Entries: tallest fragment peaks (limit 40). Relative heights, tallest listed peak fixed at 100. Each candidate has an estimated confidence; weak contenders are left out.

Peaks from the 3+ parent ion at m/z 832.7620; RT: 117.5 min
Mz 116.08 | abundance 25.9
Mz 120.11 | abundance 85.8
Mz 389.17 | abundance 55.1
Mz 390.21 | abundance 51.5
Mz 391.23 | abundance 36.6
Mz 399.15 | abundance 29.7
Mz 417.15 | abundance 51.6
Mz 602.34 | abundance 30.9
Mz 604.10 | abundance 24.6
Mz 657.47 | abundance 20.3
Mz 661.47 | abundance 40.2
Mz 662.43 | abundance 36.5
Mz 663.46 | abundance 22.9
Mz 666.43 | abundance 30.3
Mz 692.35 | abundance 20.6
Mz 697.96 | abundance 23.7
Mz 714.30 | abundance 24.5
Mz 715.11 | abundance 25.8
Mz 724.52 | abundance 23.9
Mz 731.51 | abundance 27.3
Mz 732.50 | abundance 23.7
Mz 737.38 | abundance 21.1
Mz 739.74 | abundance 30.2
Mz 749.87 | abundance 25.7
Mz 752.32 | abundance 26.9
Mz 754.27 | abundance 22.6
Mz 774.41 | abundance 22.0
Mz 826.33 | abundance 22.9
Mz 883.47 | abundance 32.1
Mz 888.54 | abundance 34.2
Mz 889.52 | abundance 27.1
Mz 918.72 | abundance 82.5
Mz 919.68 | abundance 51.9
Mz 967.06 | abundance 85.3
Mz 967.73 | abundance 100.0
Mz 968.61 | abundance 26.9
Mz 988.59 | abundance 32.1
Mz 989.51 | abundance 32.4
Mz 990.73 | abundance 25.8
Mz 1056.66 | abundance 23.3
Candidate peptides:
* [-17.0265]-QASFFPPPVPNPFVQQTQIGSAR | highly likely
Chemical formula: C116H170N30O32
Calculated monoisotopic mass: 2495.2597 Da
Bond coverage: 5 of 22
From protein: Lysophosphatidylcholine acyltransferase 2 (LPCAT2, Q7L5N7)
Protein positions: 32-54
Taxon: Homo sapiens
Precursor neutral mass: 2495.264 Da
Identified fragments: 120.11 = F immonium; 399.15 = b4-H2O; 417.15 = b4; 657.47 = y12-H2O^2; 661.47 = b6; 666.43 = y12^2; 714.30 = y7-H2O or y13-H2O^2; 918.72 = y17^2; 967.06 = y18^2; 988.59 = y9

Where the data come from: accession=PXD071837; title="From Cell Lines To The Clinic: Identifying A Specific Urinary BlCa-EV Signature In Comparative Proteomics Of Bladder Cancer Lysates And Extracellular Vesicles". Organism of origin: Homo sapiens. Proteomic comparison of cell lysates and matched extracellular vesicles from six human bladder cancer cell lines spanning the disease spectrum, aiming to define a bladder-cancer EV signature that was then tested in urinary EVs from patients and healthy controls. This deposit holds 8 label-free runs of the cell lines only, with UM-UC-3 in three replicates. The proteins had been digested by trypsin. Acquisition: HCD on Orbitrap Eclipse. Fragment masses are of low resolution, good to about 0.5 m/z.